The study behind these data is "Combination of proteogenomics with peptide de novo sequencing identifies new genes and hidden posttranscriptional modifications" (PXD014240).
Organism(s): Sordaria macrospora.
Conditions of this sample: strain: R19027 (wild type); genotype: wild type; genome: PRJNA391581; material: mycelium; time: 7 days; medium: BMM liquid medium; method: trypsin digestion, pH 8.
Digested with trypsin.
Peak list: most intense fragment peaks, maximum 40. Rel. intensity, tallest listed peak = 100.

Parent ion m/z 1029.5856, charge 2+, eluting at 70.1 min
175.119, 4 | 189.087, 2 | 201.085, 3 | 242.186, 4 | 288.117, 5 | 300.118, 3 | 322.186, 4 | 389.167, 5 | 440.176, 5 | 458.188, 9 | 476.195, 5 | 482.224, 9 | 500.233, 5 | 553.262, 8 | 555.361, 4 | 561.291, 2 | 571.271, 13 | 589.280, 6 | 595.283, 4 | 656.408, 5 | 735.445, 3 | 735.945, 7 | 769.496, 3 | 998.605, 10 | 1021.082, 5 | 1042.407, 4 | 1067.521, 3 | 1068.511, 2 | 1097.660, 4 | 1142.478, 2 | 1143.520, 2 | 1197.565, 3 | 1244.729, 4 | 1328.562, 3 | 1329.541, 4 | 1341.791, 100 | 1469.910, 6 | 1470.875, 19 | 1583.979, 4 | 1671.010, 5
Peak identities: [(175.119, "y(1)+"), (189.087, "b(2)+"), (201.085, "int EA"), (242.186, "int LK"), (288.117, "int SEA"), (300.118, "b(3)-H2O+"), (389.167, "b(4)+"), (458.188, "b(5)-H2O+"), (476.195, "b(5)+"), (555.361, "y(5)+"), (561.291, "a(6)+"), (571.271, "b(6)-H2O+"), (589.280, "b(6)+"), (656.408, "y(6)+"), (735.445, "y(13)++"), (769.496, "y(7)+"), (998.605, "y(9)+"), (1021.082, "parent-NH3++"), (1097.660, "y(10)+"), (1244.729, "y(11)+"), (1341.791, "y(12)+"), (1469.910, "y(13)+")]
Candidate: TSEASLKPFVTQITGPLIR [firm]
Precursor mass error: +2.2 ppm
Explained intensity: 68%
Cleavages seen: 12 of 18
Protein's organism: Sordaria macrospora
Observed mass: 2057.157 Da